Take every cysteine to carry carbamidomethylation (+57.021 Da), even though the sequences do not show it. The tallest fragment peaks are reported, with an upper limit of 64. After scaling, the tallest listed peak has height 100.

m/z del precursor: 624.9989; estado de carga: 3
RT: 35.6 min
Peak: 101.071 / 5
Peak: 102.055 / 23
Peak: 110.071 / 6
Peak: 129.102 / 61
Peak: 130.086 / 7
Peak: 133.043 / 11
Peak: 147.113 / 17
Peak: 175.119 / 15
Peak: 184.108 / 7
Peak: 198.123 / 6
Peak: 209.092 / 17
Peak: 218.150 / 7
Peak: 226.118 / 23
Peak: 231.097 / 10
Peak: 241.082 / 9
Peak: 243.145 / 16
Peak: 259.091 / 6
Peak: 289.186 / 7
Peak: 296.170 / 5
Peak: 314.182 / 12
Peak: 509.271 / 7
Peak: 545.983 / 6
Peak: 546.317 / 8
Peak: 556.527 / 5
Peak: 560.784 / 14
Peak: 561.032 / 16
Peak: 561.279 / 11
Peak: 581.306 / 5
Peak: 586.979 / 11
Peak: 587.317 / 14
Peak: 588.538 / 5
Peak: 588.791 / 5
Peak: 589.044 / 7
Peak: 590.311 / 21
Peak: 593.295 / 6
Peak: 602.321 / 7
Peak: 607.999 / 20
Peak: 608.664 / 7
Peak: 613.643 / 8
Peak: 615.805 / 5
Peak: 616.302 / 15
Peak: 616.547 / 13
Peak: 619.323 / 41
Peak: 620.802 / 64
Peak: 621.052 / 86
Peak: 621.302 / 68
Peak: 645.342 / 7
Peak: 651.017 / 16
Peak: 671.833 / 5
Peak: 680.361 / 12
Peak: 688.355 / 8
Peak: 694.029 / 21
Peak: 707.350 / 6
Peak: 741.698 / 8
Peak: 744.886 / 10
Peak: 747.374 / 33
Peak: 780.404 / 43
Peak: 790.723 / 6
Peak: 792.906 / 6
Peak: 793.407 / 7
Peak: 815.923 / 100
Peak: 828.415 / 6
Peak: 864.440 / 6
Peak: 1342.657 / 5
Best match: NKAAEVKDRAAETAEAAK (secure)
Modified residues: none
Calculated mass: 1871.9701 Da
Share of listed intensity explained: 44%
Peak identities:
ion	m/z
y1	147.113
y2	218.150
y3	289.186
y6	590.311
y10++	509.271
y13++	680.361
y14++	744.886
y15++	780.404
y16++	815.923
y17+++	586.979
b2	243.145
b3	314.182
b15++	792.906
b16++	828.415
y1-H2O	129.102
y1-NH3	130.086
b2-NH3	226.118
b3-H2O	296.170
b4-H2O++	184.108
p-NH3+++	619.323
immonium E	102.055
y17+++ 13C	587.317
b15++ 13C	793.407

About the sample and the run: Conditions of this sample: material: tempeh; extract: SDS lysate, S-Trap tryptic peptides. The sample was digested using trypsin. For these measurements the instrument was Orbitrap Exploris 480 and fragmentation was done by HCD.